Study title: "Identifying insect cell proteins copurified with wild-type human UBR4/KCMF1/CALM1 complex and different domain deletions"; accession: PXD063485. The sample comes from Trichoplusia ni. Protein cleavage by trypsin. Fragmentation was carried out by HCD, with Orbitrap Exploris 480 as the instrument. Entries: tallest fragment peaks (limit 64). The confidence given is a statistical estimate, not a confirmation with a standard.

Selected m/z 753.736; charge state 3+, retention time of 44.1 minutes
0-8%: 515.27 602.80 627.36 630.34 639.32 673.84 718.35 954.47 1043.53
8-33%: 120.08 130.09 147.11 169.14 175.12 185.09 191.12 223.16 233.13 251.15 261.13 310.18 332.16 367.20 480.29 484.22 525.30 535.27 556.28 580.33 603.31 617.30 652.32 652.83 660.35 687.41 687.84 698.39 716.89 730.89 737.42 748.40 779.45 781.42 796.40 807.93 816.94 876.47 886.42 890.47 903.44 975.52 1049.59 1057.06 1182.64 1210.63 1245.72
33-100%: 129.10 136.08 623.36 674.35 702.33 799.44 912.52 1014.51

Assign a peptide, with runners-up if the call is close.
AFPRDDPSKPVHLTAFIGYK (confidence 99%)

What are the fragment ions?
{"immonium F": 120.08, "y1-H2O": 129.10, "y1-NH3": 130.09, "immonium Y": 136.08, "y1": 147.11, "int. PS": 185.09, "a2": 191.12, "int. HL-CO": 223.16, "int. HL": 251.15, "y2": 310.18, "y3": 367.20, "y4": 480.29, "int. PRDD": 484.22, "y9²⁺": 525.30, "b10²⁺": 556.28, "y11²⁺": 623.36, "y5": 627.36, "b12²⁺": 674.35, "y12²⁺": 687.41, "y6": 698.39, "b6": 702.33, "b13²⁺": 730.89, "y14²⁺": 779.45, "b14²⁺": 781.42, "y7": 799.44, "b15-H2O²⁺": 807.93, "b15²⁺": 816.94, "b8": 886.42, "b16²⁺": 890.47, "y8": 912.52, "b18²⁺": 975.52, "b9": 1014.51, "y9": 1049.59, "b19²⁺": 1057.06, "a11": 1182.64, "b11": 1210.63, "y11": 1245.72}